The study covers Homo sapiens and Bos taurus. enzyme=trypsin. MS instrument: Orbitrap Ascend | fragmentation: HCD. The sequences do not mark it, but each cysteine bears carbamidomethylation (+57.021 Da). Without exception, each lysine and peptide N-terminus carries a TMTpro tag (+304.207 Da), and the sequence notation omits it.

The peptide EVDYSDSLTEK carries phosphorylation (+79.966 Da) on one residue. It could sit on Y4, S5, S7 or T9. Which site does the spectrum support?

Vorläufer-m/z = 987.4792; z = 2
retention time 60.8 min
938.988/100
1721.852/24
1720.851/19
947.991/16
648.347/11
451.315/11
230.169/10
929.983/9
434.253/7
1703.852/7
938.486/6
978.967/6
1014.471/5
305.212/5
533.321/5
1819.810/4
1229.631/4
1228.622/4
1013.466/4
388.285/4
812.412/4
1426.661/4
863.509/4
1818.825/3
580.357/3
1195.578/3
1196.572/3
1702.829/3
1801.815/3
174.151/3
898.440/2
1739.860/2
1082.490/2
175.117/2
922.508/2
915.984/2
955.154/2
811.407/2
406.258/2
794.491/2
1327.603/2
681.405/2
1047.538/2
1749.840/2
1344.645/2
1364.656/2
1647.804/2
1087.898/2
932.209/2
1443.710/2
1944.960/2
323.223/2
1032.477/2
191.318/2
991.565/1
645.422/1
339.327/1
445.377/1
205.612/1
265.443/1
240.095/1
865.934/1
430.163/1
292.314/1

The modification must be on S7, not on S5, to fit b5 at 898.440 and b6 at 1013.466. Judged by y3 at 681.405 and y4 at 794.491, the fit is to S7 and not to T9. Fits S7, not Y4: b4 at 811.407, b5 at 898.440 and b6 at 1013.466. Site: S7. Peptide: EVDYSDS[Phospho]LTEK.

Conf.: very strong
Ions assigned:
305.212 cleaved tag
406.258 a1
434.253 b1
451.315 y1
533.321 b2
580.357 y2
648.347 b3
681.405 y3
794.491 y4
811.407 b4
863.509 y5-H3PO4
898.440 b5
938.486 precursor-H3PO4²⁺
978.967 precursor-NH3²⁺
1013.466 b6
1082.490 b7-H3PO4
1195.578 b8-H3PO4
1196.572 b8-H3PO4 M+1
1228.622 y8-H3PO4
1229.631 y8-H3PO4 M+1